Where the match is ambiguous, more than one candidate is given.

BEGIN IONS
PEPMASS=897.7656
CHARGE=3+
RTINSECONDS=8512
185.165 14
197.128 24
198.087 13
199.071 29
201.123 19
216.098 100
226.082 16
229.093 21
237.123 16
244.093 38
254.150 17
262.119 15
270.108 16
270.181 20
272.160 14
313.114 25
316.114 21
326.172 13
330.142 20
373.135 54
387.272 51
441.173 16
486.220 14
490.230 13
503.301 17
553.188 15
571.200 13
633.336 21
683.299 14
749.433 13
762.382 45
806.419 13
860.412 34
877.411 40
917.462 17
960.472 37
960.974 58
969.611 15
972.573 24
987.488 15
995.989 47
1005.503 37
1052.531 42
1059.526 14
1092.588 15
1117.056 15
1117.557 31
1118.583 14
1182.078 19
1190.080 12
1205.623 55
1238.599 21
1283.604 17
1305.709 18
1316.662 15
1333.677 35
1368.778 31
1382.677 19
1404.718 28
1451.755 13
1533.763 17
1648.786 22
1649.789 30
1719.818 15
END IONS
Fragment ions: {"b2": 216.098, "y17^2 isotope": 960.974, "y10": 1205.623, "int(NEE)": 373.135, "y3": 387.272, "y18^2": 995.989, "y6": 762.382, "y19^2": 1052.531, "y7": 877.411, "int(NE)": 244.093, "y8": 1005.503, "y17^2": 960.472, "y11": 1333.677, "y15^2": 860.412, "y20^2 isotope": 1117.557, "y14 isotope": 1649.789, "b2-NH3": 199.071, "y12": 1404.718, "b3-NH3": 313.114, "y14": 1648.786, "y22^2": 1238.599, "y5": 633.336, "int(ADE)": 316.114, "b3": 330.142, "int(SL)": 201.123, "y13": 1533.763, "int(LAS-H2O)": 254.150, "int(NE-H2O)": 226.082, "b4-H2O": 441.173, "y15": 1719.818, "y20^2": 1117.056, "y11-NH3": 1316.662, "y8-H2O": 987.488, "int(LAS)": 272.160, "y9": 1118.583, "b6-H2O": 683.299, "int(NEEL)": 486.220, "b2-H2O": 198.087, "b5-NH3": 571.200}
Candidate: SQNEELASLADEAQSLKDEMDVLR [confident]
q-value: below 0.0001
From protein: Protein Hook homolog 3 (hook3, A0A8C4EG46)
Location: 305-328
Taxon: Dicentrarchus labrax
Neutral mass: 2690.275 Da
Residues whose order the peaks leave open: S1-Q2, S8-L9, M20-D21, V22-R24

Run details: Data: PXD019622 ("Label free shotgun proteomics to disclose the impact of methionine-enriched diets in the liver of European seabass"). The sample is from Dicentrarchus labrax. The sample: material: liver; time: 85 days of feeding. The sample was digested using trypsin. Recorded on Q Exactive.